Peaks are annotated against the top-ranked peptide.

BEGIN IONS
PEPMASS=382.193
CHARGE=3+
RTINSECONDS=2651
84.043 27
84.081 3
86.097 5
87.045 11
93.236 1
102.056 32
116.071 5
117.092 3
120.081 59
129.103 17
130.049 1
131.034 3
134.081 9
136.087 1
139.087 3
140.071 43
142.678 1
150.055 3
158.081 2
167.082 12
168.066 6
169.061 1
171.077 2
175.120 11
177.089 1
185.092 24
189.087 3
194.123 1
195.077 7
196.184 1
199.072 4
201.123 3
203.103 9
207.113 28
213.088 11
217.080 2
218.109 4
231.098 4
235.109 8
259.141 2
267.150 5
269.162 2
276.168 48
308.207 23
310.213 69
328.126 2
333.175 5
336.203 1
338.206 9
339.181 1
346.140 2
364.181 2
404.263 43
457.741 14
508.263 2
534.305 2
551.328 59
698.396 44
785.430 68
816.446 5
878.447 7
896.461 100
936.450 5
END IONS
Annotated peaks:
m/z 84.081: imm K-NH3
m/z 102.056: a1
m/z 120.081: imm F
m/z 175.120: y1
m/z 194.123: y3-NH3++
m/z 203.103: a2
m/z 207.113: int(SF-CO)
m/z 213.088: b2-H2O
m/z 231.098: b2
m/z 235.109: int(SF)
m/z 259.141: y2-NH3
m/z 276.168: y2
m/z 339.181: y8+++
m/z 404.263: y3
m/z 457.741: y7++
m/z 508.263: y8++
m/z 534.305: y4-NH3
m/z 551.328: y4
m/z 698.396: y5
m/z 785.430: y6
m/z 896.461: y7-H2O
Best candidate: ETESFFKTR (confidence 99%)
Modified residues: none
Formula: C51H77N13O17
Backbone bonds with an ion: 8 of 8
Protein match: Intermediate filament family orphan 2 (IFFO2, Q5TF58)

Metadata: The sample was obtained from Homo sapiens. The sample: extract: MHC class I immunoprecipitated peptides. Proteolytic digestion was not part of the sample preparation. The instrument used was orbitrap.